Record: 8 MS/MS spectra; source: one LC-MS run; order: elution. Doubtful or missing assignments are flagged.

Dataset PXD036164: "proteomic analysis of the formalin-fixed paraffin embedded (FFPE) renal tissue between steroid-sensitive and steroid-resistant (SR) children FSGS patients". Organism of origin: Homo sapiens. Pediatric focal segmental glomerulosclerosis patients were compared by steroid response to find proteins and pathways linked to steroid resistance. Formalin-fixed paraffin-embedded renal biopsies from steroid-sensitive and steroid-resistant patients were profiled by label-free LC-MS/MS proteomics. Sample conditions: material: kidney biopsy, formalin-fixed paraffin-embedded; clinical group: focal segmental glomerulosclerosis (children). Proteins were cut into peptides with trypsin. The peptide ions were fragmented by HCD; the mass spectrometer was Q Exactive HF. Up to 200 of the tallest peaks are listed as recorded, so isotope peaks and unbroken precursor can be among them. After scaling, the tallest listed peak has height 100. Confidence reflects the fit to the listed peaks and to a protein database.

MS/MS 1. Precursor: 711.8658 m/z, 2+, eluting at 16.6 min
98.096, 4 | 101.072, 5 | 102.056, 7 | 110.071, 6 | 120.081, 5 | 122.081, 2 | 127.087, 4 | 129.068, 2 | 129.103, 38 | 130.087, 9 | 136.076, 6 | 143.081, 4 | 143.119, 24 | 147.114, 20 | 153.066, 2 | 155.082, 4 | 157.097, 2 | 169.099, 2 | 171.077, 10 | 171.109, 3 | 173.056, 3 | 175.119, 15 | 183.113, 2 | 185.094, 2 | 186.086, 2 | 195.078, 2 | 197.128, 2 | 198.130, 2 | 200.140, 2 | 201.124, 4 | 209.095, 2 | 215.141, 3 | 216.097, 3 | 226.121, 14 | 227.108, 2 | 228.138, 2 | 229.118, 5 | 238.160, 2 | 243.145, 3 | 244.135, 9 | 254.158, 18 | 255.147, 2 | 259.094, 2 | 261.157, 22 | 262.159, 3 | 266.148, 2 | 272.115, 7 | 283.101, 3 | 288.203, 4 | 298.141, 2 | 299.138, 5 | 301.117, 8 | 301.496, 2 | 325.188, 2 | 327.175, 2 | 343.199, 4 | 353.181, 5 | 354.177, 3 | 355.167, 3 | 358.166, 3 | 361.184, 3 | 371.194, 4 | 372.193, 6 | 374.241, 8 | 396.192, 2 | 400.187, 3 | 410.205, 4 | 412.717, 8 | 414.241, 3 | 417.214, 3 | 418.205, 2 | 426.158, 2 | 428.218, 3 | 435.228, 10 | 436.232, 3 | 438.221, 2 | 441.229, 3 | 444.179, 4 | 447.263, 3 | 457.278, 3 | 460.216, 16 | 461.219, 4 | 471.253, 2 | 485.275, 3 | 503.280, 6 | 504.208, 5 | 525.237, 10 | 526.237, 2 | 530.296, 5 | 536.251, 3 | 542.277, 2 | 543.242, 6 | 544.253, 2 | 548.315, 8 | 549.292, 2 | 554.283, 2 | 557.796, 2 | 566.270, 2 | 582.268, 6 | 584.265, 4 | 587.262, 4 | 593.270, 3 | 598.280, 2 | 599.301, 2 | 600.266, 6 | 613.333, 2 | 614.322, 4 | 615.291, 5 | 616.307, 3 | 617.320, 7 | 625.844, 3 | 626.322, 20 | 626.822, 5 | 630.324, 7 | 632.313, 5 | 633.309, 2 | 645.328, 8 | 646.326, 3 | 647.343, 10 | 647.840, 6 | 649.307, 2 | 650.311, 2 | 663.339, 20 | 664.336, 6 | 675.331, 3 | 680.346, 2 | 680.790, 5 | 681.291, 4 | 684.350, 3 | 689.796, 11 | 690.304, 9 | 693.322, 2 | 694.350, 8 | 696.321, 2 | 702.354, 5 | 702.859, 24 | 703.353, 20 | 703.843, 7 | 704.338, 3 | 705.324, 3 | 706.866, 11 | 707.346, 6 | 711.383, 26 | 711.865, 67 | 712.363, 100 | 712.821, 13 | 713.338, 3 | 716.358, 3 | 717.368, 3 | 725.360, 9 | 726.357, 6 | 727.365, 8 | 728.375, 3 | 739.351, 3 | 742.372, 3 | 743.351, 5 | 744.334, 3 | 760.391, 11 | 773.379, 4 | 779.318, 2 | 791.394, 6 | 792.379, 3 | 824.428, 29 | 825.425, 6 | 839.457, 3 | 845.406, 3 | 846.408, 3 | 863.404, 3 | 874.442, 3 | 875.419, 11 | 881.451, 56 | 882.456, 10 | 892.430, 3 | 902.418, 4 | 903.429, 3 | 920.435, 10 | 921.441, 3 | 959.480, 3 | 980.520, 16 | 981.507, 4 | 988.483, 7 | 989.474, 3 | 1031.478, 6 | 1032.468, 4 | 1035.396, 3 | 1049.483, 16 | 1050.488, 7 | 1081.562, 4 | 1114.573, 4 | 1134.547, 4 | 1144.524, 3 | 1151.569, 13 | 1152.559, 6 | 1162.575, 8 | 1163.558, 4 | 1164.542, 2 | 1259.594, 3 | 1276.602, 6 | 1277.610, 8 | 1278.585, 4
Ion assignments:
  101.072 immonium Q
  102.056 a1
  129.103 y1-H2O
  130.087 y1-NH3
  136.076 immonium Y
  147.114 y1
  243.145 y2-H2O
  244.135 y2-NH3
  261.157 y2
  262.159 y2 iso1
  374.241 y3
  417.214 b3-H2O
  418.205 b3-NH3
  435.228 b3
  436.232 b3 iso1
  485.275 y4-H2O
  503.280 y4
  525.237 b8++
  530.296 b4-H2O
  548.315 b4
  614.322 y5-H2O
  615.291 y5-NH3
  632.313 y5
  645.328 b5-H2O
  646.326 b5-H2O iso1
  647.343 y10++
  647.840 y10++ iso1
  663.339 b5
  702.859 precursor-H2O++
  711.865 precursor++
  712.363 precursor++ iso1
  742.372 y6-H2O
  743.351 y6-NH3
  760.391 y6
  773.379 b6-H2O
  791.394 b6
  875.419 y7
  902.418 b7-H2O
  903.429 b7-H2O iso1
  920.435 b7
  921.441 b7 iso1
  988.483 y8
  1031.478 b8-H2O
  1032.468 b8-NH3
  1049.483 b8
  1050.488 b8 iso1
  1134.547 y9-NH3
  1151.569 y9
  1162.575 b9
  1259.594 b10-NH3
  1276.602 b10
  1277.610 b10 iso1
Likeliest peptide: EK[Methyl]YIDQEELNK
Estimated confidence: good, 85%
Precursor error: +9.3 ppm
Cleavages seen: 10 of 10
Measured neutral mass: 1421.717 Da

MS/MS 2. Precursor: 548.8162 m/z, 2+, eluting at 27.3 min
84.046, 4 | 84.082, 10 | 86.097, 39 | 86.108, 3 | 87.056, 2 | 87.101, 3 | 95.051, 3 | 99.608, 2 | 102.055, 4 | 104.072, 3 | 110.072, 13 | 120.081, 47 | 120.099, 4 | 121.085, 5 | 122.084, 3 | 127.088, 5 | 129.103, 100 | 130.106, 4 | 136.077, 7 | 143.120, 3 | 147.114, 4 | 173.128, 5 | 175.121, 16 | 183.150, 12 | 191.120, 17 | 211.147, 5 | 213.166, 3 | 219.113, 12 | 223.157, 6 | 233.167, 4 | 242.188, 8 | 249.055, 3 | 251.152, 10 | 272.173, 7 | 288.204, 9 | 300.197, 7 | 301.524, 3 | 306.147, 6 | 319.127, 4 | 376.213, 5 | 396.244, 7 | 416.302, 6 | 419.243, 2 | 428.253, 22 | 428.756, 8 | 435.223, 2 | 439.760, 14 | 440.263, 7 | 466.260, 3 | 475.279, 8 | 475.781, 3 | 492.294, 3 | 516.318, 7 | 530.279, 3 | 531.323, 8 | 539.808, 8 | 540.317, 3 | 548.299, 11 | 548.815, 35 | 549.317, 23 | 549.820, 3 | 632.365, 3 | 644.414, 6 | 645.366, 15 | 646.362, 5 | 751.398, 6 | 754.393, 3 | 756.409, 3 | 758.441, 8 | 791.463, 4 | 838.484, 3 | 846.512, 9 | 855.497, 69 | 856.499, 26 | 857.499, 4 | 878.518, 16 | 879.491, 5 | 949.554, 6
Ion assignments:
  86.097 immonium L/I
  87.101 immonium L/I iso1
  120.081 immonium F
  121.085 immonium F iso1
  175.121 y1
  191.120 a2
  219.113 b2
  306.147 b3
  396.244 y6++
  416.302 y3
  439.760 y7++
  440.263 y7++ iso1
  475.279 y8++
  475.781 y8++ iso1
  531.323 y4
  539.808 precursor-H2O++
  548.815 precursor++
  549.317 precursor++ iso1
  549.820 precursor++ iso2
  644.414 y5
  878.518 y7
  949.554 y8
Likeliest peptide: FASFIDK[Methyl]VR
Estimated confidence: tentative, 60%
Measured neutral mass: 1095.618 Da

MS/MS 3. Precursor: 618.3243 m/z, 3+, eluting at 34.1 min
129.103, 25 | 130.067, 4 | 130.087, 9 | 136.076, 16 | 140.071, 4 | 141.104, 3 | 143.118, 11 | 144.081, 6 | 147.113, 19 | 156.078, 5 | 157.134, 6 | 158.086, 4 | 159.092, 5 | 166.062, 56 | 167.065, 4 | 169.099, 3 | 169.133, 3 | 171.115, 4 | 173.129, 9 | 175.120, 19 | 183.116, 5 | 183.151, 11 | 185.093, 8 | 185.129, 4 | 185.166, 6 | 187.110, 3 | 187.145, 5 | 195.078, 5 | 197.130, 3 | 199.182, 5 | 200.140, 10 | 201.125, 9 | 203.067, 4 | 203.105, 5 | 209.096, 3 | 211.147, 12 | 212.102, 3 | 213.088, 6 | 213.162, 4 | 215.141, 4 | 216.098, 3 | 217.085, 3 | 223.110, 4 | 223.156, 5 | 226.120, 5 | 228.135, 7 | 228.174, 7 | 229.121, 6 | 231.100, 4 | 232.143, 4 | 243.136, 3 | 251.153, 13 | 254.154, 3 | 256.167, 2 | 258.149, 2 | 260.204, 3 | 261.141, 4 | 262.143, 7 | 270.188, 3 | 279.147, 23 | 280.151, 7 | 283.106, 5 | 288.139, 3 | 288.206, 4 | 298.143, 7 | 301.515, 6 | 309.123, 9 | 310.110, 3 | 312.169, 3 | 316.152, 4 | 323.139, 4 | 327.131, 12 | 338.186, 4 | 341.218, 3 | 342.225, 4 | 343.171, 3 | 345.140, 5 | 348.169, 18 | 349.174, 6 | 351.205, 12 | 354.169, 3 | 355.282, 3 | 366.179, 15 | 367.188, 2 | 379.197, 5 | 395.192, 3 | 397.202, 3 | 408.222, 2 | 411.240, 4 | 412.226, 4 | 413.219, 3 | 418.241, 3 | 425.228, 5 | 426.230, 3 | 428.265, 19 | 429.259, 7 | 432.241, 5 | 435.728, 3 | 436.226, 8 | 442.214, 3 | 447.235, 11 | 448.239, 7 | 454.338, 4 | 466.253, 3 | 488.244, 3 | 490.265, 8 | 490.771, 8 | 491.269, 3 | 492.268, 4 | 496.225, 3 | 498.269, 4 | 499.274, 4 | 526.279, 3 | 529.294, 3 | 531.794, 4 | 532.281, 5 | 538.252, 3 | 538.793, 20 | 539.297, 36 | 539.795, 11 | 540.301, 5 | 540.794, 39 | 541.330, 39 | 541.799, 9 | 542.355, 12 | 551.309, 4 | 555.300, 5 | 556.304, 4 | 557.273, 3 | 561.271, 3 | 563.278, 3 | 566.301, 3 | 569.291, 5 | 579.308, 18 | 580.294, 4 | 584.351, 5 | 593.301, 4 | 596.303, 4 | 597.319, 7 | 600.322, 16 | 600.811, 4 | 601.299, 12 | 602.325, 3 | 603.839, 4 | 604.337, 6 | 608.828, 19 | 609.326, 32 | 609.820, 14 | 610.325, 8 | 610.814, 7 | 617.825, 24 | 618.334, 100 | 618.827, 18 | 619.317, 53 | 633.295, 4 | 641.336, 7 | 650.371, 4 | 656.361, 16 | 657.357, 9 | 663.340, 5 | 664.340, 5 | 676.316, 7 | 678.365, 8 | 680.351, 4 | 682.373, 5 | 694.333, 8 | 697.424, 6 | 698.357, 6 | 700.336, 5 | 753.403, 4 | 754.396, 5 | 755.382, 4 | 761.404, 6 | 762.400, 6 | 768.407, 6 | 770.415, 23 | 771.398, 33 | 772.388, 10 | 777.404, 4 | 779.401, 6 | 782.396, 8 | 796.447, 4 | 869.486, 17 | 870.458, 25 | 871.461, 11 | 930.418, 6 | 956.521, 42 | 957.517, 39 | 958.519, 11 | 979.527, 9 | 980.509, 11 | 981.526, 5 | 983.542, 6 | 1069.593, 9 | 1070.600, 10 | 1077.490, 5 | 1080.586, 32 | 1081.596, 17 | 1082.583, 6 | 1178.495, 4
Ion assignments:
  175.120 y1
  203.105 a2
  213.088 b2-H2O
  231.100 b2
  327.131 b3-H2O
  345.140 b3
  418.241 y3
  435.728 y7++
  492.268 y8++
  531.794 y9-H2O++
  532.281 y9-NH3++
  540.794 y9++
  555.300 y4
  556.304 y4 iso1
  656.361 y5
  698.357 y12++
  870.458 y7
  871.461 y7 iso1
  983.542 y8
  1080.586 y9
  1081.596 y9 iso1
  1082.583 b10
Likeliest peptide: ETNLDSLPLVDTHSK[Formyl]R
Estimated confidence: tentative, 40%
Measured neutral mass: 1851.951 Da

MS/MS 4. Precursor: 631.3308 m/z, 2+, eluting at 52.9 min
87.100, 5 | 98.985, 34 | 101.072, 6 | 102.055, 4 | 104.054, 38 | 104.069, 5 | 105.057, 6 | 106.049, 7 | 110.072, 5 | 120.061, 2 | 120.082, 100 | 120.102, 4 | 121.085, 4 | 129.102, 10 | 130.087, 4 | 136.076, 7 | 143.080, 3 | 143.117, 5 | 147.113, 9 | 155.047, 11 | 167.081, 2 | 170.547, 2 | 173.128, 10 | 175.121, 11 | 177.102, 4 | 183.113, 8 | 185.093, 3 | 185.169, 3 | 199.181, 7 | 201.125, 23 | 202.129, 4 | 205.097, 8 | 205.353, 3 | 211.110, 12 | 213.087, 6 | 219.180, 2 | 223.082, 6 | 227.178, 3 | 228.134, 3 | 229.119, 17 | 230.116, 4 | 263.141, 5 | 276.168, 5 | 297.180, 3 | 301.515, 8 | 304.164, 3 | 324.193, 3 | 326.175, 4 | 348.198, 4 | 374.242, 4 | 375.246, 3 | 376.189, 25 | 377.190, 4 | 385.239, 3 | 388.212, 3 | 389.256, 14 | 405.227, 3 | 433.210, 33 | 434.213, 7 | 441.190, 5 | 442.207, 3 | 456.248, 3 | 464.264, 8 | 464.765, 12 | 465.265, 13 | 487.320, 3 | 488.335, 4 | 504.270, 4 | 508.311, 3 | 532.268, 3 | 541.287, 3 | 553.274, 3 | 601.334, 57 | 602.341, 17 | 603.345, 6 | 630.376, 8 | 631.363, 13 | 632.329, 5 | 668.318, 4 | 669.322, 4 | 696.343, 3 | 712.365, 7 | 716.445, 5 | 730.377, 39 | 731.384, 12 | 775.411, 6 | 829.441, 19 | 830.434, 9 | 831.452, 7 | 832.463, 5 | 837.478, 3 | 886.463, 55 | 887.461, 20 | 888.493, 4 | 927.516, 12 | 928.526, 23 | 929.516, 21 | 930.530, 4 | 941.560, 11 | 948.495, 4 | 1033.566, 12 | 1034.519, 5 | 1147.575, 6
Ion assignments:
  102.055 a1
  120.082 immonium F
  121.085 immonium F iso1
  175.121 y1
  177.102 FG-CO internal
  185.093 PD-CO internal
  201.125 a2
  202.129 a2 iso1
  205.097 FG internal
  211.110 b2-H2O
  213.087 PD internal
  229.119 b2
  276.168 y2
  304.164 VFG internal
  326.175 VEP internal
  348.198 a3
  376.189 b3
  377.190 b3 iso1
  389.256 y3
  433.210 b4
  434.213 b4 iso1
  504.270 y4
  532.268 b5
  601.334 y5
  602.341 y5 iso1
  603.345 y5 iso2
  712.365 y6-H2O
  730.377 y6
  731.384 y6 iso1
  829.441 y7
  886.463 y8
  887.461 y8 iso1
Likeliest peptide: [Formyl]-TVFGVEPDLTR
Estimated confidence: good, 85%
Precursor error: +9.5 ppm
Cleavages seen: 9 of 10
Protein: Cytosolic non-specific dipeptidase (CNDP2, Q96KP4)
Measured neutral mass: 1260.647 Da

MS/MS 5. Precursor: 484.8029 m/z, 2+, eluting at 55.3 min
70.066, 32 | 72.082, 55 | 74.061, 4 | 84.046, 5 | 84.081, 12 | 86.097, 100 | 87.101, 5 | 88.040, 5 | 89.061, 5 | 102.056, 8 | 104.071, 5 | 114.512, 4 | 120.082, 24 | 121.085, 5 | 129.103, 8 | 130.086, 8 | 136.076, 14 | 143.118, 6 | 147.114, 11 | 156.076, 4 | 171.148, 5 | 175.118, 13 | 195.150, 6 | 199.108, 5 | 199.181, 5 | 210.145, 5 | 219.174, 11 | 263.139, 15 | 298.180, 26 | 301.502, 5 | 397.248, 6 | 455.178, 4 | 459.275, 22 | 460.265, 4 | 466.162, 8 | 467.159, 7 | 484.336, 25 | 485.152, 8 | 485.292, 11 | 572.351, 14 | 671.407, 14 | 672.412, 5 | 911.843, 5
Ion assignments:
  72.082 immonium V
  86.097 immonium L/I
  87.101 immonium L/I iso1
  175.118 y1
  199.108 b2
  298.180 b3
  397.248 b4
  459.275 y4
  572.351 y5
  671.407 y6
  672.412 y6 iso1
Likeliest peptide: [Formyl]-GIVVLGINR
Estimated confidence: good, 85%
Precursor error: +10.1 ppm
Cleavages seen: 5 of 8
Protein: Methylglutaconyl-CoA hydratase, mitochondrial (AUH, Q13825)
Measured neutral mass: 967.591 Da

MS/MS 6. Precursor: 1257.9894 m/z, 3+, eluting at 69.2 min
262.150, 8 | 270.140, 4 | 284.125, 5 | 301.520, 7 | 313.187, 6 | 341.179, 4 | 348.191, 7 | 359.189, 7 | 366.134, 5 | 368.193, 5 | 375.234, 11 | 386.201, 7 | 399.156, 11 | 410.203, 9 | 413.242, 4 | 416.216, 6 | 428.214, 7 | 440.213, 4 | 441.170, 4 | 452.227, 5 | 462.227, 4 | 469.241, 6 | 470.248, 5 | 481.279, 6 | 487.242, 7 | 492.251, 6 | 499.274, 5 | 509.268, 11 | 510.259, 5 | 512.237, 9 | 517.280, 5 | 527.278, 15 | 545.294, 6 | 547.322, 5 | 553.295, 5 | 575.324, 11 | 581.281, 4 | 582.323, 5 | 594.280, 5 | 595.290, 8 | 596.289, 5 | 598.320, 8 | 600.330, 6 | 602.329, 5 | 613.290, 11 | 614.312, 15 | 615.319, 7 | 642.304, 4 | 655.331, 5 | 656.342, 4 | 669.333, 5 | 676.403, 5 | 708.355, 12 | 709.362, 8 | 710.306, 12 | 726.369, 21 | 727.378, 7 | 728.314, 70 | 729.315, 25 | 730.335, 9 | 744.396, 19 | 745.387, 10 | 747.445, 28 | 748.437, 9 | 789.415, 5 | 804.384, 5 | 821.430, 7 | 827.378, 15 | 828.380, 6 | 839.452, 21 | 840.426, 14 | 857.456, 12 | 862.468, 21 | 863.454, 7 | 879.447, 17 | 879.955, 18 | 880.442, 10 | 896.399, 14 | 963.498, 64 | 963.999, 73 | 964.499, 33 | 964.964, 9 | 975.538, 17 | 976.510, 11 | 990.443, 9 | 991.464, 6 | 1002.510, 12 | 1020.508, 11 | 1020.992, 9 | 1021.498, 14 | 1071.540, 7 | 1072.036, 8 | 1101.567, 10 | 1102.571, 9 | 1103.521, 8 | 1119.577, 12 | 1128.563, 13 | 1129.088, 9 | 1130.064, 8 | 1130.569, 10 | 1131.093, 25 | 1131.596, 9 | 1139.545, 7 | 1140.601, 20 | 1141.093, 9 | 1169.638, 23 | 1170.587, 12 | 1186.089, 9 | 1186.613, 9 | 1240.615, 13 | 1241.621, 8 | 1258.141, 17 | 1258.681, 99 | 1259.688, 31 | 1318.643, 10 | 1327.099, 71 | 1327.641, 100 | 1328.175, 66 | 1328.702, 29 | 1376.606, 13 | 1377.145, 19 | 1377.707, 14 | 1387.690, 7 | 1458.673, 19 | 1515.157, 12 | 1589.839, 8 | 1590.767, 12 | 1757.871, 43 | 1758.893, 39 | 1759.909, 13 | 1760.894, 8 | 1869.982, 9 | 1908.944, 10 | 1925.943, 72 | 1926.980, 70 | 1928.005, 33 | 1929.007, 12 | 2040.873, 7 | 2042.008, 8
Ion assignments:
  262.150 y2
  284.125 PAD internal
  313.187 QAI internal
  341.179 b4-H2O
  348.191 AIY internal
  359.189 b4
  375.234 y3
  386.201 SVQA internal
  416.216 TSVQ internal
  428.214 b5-H2O
  512.237 PADDL internal
  527.278 b6-H2O
  545.294 b6
  655.331 b7-H2O
  676.403 y6
  726.369 b8-H2O
  727.378 b8-H2O iso1
  744.396 b8
  747.445 y7
  839.452 b9-H2O
  857.456 b9
  862.468 y8
  879.447 y16++
  879.955 y16++ iso1
  963.498 y18++
  963.999 y18++ iso1
  964.499 y18++ iso2
  975.538 y9
  1002.510 b10-H2O
  1071.540 y20++
  1072.036 y20++ iso1
  1119.577 y21-NH3++
  1169.638 y10
  1318.643 y25-NH3++
  1589.839 y14
  1590.767 b31-NH3++
  1757.871 y33++
  1908.944 y18-NH3
  1925.943 b19-H2O
Likeliest peptide: GSITSVQAIYVPADDLTDPAPATTFAH[Carbamidomethyl]LDATTVLSR
Estimated confidence: tentative, 40%
Measured neutral mass: 3770.946 Da

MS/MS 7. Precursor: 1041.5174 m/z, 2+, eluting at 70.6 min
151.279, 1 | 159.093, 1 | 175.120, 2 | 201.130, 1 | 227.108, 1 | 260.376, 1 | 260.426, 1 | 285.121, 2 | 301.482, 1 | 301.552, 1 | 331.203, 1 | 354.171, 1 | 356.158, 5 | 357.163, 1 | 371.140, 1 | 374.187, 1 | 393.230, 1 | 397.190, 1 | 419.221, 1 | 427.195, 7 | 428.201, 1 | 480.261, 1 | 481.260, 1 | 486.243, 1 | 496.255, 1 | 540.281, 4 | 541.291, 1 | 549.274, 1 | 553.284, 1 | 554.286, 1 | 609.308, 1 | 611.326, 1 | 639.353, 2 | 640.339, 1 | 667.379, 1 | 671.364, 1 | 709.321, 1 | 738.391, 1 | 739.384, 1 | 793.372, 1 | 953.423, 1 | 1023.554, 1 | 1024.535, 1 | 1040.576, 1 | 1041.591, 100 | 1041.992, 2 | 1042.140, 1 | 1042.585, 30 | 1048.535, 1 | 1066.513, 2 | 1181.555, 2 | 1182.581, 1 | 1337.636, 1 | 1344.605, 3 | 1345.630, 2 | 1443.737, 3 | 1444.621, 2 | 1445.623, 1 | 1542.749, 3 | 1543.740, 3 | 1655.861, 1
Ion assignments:
  175.120 y1
  285.121 b3
  356.158 b4
  357.163 b4 iso1
  393.230 y3
  427.195 b5
  428.201 b5 iso1
  480.261 y4
  481.260 y4 iso1
  540.281 b6
  609.308 y5
  639.353 b7
  953.423 y8
  1066.513 y9
  1181.555 y10
  1344.605 y11
  1542.749 y13
  1543.740 y13 iso1
  1655.861 y14
Likeliest peptide: [Formyl]-GAQAAIVVYDITNEESFAR
Estimated confidence: good, 90%
Precursor error: +6.6 ppm
Cleavages seen: 13 of 18
Protein: Ras-related protein Rab-5A (RAB5A, P20339)
Measured neutral mass: 2081.020 Da

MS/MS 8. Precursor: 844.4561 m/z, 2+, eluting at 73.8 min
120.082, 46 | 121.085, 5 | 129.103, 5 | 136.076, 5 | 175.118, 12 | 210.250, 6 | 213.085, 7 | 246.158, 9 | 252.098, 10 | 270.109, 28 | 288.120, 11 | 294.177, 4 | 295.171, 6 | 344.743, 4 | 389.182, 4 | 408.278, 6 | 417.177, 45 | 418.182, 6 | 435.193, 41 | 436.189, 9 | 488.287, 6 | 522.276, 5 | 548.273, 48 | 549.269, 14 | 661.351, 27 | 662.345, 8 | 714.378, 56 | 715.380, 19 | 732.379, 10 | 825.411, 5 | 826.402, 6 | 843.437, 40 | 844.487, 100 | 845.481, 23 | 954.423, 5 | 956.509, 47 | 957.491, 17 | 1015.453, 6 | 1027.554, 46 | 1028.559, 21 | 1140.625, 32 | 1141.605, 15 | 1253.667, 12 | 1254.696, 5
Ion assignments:
  120.082 immonium F
  121.085 immonium F iso1
  175.118 y1
  246.158 y2
  270.109 b3-H2O
  288.120 b3
  417.177 b4-H2O
  418.182 b4-H2O iso1
  435.193 b4
  488.287 y4
  548.273 b5
  661.351 b6
  714.378 y6
  715.380 y6 iso1
  732.379 b7
  825.411 y7-H2O
  826.402 y7-NH3
  956.509 y8
  1027.554 y9
  1028.559 y9 iso1
  1140.625 y10
Likeliest peptide: [Formyl]-ATSFLLALEPELEAR
Estimated confidence: good, 90%
Precursor error: +8.8 ppm
Cleavages seen: 9 of 14
Protein: Dolichyl-diphosphooligosaccharide--protein glycosyltransferase subunit 1 (RPN1, P04843)
Measured neutral mass: 1686.898 Da